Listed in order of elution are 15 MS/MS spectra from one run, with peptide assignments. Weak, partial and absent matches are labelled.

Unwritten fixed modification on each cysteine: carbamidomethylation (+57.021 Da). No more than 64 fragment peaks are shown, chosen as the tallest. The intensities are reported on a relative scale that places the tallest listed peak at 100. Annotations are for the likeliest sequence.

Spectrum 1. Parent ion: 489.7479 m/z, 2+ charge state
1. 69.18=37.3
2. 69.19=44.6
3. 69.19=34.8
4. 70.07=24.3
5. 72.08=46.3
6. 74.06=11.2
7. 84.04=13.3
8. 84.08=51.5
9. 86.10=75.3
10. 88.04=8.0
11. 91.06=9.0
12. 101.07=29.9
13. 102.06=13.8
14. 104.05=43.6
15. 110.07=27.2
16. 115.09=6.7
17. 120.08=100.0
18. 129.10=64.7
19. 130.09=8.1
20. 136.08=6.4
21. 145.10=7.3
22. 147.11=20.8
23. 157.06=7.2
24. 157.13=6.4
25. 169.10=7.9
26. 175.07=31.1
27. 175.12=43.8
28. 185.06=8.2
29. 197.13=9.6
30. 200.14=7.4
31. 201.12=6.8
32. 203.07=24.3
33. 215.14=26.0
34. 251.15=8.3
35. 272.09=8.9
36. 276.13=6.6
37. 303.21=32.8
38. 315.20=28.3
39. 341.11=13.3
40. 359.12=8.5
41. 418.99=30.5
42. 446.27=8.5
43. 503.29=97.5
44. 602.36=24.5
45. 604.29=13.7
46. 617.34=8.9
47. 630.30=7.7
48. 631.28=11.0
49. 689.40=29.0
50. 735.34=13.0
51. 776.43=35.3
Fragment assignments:
  503.29 y5
  86.10 L/I immonium
  72.08 V immonium
  175.12 y1
  776.43 y8
  175.07 a2
  689.40 y7
  602.36 y6
  203.07 b2
  272.09 b3-H2O
  446.27 y4
  359.12 b4-H2O
  185.06 b2-H2O
  88.04 a1
Peptide call: DSSSVGALSR
ID confidence: strong

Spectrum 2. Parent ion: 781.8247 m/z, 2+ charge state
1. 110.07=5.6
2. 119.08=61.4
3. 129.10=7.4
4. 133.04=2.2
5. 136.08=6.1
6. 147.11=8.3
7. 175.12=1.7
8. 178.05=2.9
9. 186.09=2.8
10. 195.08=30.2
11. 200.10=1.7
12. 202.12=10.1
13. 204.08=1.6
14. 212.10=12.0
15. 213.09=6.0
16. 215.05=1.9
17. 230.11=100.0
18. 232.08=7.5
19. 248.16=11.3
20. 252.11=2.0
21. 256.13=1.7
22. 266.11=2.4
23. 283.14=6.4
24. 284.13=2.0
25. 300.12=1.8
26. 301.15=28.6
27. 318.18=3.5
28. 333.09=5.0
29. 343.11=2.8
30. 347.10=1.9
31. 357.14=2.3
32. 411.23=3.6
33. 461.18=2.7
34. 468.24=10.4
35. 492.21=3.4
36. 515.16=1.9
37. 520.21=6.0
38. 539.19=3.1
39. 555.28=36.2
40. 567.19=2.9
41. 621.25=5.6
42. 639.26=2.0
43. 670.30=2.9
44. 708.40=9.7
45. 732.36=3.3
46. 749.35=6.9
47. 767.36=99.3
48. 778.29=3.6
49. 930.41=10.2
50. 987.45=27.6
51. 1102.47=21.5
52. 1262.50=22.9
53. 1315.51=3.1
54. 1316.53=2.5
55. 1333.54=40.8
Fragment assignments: nothing assigned
Peptide call: not identified

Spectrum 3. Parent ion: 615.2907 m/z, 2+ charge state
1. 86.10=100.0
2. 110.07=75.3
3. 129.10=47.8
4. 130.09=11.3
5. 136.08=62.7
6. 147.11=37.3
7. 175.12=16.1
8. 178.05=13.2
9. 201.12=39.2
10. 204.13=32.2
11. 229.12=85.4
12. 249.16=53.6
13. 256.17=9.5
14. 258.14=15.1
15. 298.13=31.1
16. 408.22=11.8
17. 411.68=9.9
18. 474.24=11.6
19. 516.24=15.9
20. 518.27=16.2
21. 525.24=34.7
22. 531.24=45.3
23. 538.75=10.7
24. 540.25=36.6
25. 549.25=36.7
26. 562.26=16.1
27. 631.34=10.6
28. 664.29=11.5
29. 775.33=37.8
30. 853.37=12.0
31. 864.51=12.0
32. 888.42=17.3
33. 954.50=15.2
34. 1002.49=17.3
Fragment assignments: nothing assigned
Peptide call: no reliable match

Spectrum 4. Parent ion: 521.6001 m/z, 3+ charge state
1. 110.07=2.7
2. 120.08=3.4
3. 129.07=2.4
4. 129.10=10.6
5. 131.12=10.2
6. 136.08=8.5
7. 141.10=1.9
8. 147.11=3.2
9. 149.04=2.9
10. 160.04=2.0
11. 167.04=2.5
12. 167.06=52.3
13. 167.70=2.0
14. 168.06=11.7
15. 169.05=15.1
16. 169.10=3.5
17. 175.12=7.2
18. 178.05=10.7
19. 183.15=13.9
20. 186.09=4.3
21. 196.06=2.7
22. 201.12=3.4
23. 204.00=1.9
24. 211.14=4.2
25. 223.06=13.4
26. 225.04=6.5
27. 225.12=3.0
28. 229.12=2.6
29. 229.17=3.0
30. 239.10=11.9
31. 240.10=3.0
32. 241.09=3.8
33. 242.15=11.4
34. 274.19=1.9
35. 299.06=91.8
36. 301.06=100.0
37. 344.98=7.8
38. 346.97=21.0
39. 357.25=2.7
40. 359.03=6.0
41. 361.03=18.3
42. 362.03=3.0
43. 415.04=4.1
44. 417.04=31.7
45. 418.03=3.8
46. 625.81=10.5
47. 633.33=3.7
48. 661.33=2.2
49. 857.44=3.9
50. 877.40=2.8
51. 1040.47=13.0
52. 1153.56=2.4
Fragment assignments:
  1040.47 y8
  242.15 b2
  625.81 y10^2+
  136.08 Y immonium
  175.12 y1
  633.33 y5
  225.12 b2-NH3
  877.40 y7
  661.33 y11^2+
Peptide call: LQAPIYEDSKNER
ID confidence: strong

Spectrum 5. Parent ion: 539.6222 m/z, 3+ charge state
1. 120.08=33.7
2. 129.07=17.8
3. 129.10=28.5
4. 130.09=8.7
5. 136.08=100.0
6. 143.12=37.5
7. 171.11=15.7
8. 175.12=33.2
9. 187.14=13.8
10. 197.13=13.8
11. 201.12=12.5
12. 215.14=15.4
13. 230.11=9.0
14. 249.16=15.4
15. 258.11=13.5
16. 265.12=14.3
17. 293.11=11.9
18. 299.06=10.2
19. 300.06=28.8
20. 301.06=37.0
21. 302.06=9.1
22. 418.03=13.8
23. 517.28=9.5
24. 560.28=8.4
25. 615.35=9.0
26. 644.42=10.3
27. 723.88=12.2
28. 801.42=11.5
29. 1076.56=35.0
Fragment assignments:
  143.12 a2
  1076.56 y9
  175.12 y1
  171.11 b2
  258.11 GAE internal
  723.88 y13^2+
Peptide call: VAGAELDTSEDLKLR
ID confidence: strong

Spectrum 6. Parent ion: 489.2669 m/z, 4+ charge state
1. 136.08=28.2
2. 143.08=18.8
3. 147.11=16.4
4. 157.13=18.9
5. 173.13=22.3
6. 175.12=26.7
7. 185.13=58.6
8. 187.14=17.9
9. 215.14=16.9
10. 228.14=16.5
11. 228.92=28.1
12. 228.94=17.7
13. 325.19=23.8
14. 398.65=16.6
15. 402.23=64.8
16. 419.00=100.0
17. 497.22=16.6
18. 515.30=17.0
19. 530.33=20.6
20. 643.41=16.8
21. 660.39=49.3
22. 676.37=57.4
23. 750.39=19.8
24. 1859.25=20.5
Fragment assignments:
  402.23 y4
  185.13 b2
  676.37 y13^2+
  325.19 b4-H2O
  530.33 y5
  157.13 a2
  143.08 AA internal
  643.41 y6
  228.14 GGL internal
  147.11 y1
Peptide call: LAASIM(ox)GGLENTHIKPGTK
ID confidence: strong

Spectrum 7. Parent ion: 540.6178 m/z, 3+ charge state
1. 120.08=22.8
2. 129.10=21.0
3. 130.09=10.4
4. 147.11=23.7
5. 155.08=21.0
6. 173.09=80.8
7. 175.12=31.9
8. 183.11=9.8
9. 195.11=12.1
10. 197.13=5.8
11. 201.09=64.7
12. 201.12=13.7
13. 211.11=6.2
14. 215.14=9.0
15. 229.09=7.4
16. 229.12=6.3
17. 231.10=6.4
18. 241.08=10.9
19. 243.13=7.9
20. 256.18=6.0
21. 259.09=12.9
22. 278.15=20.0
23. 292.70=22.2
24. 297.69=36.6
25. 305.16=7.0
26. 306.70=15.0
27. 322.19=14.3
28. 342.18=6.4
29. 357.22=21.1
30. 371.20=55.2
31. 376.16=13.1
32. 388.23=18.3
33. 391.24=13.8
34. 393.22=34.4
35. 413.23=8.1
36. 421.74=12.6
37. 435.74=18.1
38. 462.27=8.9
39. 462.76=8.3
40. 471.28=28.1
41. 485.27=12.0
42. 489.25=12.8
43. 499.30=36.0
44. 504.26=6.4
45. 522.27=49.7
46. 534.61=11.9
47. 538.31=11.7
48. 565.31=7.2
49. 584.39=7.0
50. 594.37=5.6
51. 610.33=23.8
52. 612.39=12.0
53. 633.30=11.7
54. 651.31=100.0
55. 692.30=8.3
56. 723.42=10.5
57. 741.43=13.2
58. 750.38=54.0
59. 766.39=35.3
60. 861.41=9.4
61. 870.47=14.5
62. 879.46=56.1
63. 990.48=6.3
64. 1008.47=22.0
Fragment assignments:
  651.31 y5
  173.09 EA-CO internal
  201.09 EA internal
  371.20 b3
  750.38 y6
  522.27 y4
  297.69 b5-H2O^2+
  499.30 b4
  393.22 y3
  175.12 y1
  120.08 b2-NH3^2+
  1008.47 y8
  435.74 b7^2+
  306.70 b5^2+
  870.47 b7
  322.19 y2
  201.12 EV-CO internal
  741.43 b6
  259.09 EE internal
  485.27 b8^2+
  612.39 b5
  534.61 precursor-H2O^3+
  633.30 y5-H2O
  241.08 EE-H2O internal
  723.42 b6-H2O
  861.41 y7-H2O
  215.14 LE-CO internal
  243.13 LE internal
  305.16 y2-NH3
  584.39 a5
  504.26 y4-H2O
  231.10 EE-CO internal
  229.12 EV internal
  211.11 EV-H2O internal
  256.18 b2
  594.37 b5-H2O
Peptide call: RVDKLEEVEEAFR
ID confidence: very strong

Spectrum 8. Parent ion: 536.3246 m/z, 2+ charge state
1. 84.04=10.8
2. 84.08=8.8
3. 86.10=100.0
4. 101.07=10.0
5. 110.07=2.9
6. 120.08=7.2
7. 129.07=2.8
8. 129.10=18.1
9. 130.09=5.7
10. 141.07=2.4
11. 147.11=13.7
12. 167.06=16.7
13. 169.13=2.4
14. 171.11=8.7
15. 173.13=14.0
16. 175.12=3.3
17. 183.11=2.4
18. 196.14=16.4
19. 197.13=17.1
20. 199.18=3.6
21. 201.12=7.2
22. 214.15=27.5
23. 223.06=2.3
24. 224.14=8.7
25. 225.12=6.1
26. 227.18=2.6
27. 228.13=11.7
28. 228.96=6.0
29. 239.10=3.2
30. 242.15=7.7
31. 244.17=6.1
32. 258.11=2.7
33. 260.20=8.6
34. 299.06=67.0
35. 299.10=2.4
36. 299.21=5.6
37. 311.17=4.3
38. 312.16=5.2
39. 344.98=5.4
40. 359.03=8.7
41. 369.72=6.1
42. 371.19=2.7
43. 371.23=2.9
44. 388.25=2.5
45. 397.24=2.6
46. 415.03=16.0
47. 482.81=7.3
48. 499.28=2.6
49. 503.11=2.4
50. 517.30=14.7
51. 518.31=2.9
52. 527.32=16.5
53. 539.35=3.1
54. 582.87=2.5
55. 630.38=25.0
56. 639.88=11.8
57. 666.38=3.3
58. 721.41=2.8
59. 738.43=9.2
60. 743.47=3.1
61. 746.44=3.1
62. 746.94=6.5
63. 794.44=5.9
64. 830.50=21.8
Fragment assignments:
  86.10 L/I immonium
  214.15 a2
  630.38 y5
  830.50 y7
  129.10 y1-H2O
  527.32 precursor-H2O^2+
  517.30 y4
  173.13 LS-CO internal
  147.11 y1
  84.04 E-H2O immonium
  101.07 a1
  84.08 K-NH3 immonium
  224.14 b2-H2O
  260.20 y2
  242.15 b2
  201.12 LS internal
  225.12 b2-NH3
  794.44 b7-H2O
  130.09 y1-NH3
  312.16 b3-NH3
  311.17 b3-H2O
  199.18 LI-CO internal
  666.38 b6-H2O
  743.47 y6
  371.23 y3-NH3
  258.11 EQ internal
  371.19 IEQ internal
  499.28 y4-H2O
  227.18 LI internal
  388.25 y3
  183.11 LS-H2O internal
Peptide call: QLSLIEQLK
ID confidence: very strong

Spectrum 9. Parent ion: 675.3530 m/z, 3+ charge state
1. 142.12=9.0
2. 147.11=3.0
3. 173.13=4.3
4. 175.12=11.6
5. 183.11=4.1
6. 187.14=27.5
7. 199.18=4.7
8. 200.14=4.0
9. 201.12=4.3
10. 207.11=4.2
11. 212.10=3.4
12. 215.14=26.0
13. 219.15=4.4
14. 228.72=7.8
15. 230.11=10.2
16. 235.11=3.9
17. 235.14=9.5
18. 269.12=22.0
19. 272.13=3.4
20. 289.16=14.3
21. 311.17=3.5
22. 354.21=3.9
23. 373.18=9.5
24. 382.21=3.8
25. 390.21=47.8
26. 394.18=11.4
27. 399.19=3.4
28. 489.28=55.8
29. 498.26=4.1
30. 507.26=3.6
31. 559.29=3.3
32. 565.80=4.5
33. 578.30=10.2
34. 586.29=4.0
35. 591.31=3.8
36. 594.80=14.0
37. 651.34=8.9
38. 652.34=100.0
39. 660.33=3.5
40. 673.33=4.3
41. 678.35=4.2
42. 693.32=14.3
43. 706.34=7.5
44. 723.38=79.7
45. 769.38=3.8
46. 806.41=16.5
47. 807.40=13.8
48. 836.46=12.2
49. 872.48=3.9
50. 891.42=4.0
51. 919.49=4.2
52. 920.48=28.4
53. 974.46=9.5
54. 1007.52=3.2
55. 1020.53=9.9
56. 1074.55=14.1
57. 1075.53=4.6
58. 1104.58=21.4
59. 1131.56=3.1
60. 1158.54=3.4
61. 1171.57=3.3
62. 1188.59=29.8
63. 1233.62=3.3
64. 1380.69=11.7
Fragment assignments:
  652.34 y6
  723.38 y7
  489.28 y5
  390.21 y4
  1188.59 b11
  920.48 b8
  187.14 a2
  215.14 b2
  269.12 PGN internal
  1104.58 y11
  289.16 y3
  1074.55 b10
  594.80 b11^2+
  836.46 y8
  1380.69 y13
  175.12 y1
  373.18 y4-NH3
  651.34 b12^2+
  201.12 VT internal
  173.13 VT-CO internal
  678.35 b13-NH3^2+
  207.11 AY-CO internal
  498.26 b5-H2O
  183.11 VT-H2O internal
  586.29 b11-NH3^2+
  235.11 AY internal
  382.21 PGNL internal
  272.13 y3-NH3
  399.19 b4-H2O
  1171.57 b11-NH3
  1233.62 y12
  1007.52 y10
Peptide call: ITDSVKFEPGNLAYVTGGR
ID confidence: very strong

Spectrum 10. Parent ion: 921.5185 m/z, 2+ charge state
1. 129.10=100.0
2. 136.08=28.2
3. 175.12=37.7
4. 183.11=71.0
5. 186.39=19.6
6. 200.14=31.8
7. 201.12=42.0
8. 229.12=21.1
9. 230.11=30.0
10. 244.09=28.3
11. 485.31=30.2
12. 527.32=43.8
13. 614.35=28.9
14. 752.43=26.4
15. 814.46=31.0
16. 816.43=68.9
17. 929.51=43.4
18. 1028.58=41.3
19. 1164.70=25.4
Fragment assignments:
  129.10 y1-H2O
  183.11 b2-NH3
  816.43 y8
  527.32 b5
  929.51 y9
  201.12 LS internal
  1028.58 y10
  200.14 b2
  814.46 b8
  485.31 y5
  614.35 b6
  752.43 y8-CH4SO
  1164.70 y12-CH4SO
  229.12 DL internal
Peptide call: AKVDLSTVVLSPM(ox)PGAIK
ID confidence: strong

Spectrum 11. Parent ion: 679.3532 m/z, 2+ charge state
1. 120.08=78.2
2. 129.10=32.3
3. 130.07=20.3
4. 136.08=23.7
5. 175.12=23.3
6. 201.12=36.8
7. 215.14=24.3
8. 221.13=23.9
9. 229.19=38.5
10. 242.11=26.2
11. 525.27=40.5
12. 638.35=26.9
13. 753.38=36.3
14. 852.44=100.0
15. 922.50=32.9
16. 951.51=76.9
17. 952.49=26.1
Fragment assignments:
  852.44 y7
  120.08 F immonium
  951.51 y8
  525.27 y4
  201.12 LS internal
  753.38 y6
  129.10 y1-H2O
  638.35 y5
  242.11 b3-H2O
  136.08 Y immonium
Peptide call: ASTFVVDLSQYK
ID confidence: strong

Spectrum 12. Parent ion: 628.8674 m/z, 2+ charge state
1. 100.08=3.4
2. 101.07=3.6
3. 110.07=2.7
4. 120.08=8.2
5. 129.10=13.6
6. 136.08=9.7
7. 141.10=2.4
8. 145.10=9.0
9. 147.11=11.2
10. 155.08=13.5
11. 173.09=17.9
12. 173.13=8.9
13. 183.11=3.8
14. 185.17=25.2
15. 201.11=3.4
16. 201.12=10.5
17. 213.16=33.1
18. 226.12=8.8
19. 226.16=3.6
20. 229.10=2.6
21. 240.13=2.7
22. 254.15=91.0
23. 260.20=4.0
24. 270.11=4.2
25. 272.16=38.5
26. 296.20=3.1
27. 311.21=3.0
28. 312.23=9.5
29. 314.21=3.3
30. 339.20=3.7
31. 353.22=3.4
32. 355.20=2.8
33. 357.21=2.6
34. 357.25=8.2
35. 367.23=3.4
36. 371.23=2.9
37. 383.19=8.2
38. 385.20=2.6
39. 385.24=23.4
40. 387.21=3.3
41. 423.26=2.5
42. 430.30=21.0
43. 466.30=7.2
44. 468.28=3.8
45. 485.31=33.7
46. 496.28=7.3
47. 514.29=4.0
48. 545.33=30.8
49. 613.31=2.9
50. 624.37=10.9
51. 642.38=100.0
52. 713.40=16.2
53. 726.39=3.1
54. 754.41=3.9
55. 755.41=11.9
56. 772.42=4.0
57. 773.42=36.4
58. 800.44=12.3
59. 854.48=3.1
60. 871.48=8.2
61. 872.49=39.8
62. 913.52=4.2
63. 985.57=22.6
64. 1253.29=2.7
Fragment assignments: nothing assigned
Peptide call: unidentified

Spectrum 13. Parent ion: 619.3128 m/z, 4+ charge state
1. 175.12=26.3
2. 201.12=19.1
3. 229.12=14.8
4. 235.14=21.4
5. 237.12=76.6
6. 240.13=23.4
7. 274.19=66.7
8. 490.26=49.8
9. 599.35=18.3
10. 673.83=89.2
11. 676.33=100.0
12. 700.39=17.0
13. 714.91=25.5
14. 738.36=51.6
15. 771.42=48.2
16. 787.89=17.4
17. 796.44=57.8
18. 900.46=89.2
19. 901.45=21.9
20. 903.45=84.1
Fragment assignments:
  676.33 y6
  673.83 y12^2+
  900.46 b8
  903.45 y8
  237.12 y4-NH3^2+
  274.19 y2
  738.36 y13^2+
  490.26 y4
  771.42 b7
  175.12 y1
  201.12 ID-CO internal
  599.35 b5
  787.89 y14^2+
  700.39 b6
  229.12 ID internal
Peptide call: KIDEITAEVEDAEKNLGESEVR
ID confidence: very strong

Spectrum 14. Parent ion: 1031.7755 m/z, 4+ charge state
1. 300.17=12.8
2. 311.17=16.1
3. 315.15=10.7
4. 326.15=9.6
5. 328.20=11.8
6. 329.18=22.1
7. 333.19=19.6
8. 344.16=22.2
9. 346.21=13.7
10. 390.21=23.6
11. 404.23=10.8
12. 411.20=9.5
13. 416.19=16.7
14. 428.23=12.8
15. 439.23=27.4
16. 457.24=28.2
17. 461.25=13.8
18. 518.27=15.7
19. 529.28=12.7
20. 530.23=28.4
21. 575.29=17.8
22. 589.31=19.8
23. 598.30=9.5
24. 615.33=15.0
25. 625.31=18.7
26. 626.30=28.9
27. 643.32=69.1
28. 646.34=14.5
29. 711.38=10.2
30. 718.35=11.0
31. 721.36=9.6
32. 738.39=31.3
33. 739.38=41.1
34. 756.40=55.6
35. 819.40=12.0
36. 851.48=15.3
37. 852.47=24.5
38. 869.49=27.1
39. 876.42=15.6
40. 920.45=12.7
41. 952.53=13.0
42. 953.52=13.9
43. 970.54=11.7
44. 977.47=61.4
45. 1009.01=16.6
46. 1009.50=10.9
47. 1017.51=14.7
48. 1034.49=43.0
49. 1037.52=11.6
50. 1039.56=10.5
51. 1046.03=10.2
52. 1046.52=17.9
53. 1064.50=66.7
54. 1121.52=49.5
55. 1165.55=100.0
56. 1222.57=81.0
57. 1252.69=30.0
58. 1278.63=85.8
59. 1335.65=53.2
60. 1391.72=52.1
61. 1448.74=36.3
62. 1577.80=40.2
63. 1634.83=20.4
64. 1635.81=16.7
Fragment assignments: nothing assigned
Peptide call: not identified

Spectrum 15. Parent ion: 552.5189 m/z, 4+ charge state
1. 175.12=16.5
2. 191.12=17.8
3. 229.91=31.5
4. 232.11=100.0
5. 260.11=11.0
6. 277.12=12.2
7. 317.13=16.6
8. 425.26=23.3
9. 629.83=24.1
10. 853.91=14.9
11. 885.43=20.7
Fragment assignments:
  232.11 a2
  629.83 y10^2+
  425.26 y3
  317.13 b3
  175.12 y1
  853.91 y14^2+
  277.12 FE internal
  260.11 b2
Peptide call: CVGAIGDFEPHELDELLHR
ID confidence: strong

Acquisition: Species sampled: Caenorhabditis elegans. The study asks how C. elegans encodes a learned salt concentration, and seeks neuronal targets of the kinase PKC-1. Neuron-specific proteins were biotinylated by pan-neuronal TurboID and enriched with streptavidin. Total and phosphopeptide profiles were then compared between pkc-1 loss-of-function mutants and worms expressing gain-of-function pkc-1 pan-neuronally, in triplicate. Conditions of this sample: material: whole animals, neuronal proteins labelled by TurboID; genotype: pan-neuronal pkc-1(A160E) gain of function; pan-neuronal TurboID; time: young adult; extract: streptavidin-enriched proteins, total peptides. The proteins had been digested by trypsin. These are HCD spectra acquired on Q Exactive HF.